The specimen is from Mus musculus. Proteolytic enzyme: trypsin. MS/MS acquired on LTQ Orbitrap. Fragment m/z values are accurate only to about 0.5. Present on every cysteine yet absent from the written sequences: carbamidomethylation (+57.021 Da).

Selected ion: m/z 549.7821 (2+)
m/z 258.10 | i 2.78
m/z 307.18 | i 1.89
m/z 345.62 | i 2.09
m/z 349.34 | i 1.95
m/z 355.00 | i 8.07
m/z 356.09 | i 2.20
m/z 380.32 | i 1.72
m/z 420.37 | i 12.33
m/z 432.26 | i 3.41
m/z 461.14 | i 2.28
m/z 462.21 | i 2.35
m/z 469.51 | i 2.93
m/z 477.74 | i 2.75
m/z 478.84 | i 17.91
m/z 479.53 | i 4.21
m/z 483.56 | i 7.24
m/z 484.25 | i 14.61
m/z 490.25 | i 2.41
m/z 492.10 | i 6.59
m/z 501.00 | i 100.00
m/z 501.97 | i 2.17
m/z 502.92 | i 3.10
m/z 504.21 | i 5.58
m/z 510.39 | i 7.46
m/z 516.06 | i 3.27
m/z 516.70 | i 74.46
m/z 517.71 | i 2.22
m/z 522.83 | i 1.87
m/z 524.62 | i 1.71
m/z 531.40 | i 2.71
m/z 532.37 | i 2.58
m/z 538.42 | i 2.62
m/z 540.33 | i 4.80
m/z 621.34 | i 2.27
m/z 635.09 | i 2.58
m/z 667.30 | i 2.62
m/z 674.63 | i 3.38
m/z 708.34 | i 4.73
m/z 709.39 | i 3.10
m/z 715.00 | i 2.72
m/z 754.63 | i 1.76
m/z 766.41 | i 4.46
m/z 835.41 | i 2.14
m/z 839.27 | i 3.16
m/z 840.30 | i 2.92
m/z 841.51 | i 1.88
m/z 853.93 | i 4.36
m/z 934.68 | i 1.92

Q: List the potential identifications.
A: RTS[Phospho]IEVSVK, 0.90

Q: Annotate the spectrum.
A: 432.26 is y4 | 258.10 is b2 | 538.42 is b4 | 667.30 is b5 | 766.41 is b6 | 835.41 is b7-H2O | 501.00 is prec-H3PO4^2+

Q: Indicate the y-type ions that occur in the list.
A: y4.

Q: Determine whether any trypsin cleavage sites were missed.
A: Number missed: 1, directly after R1.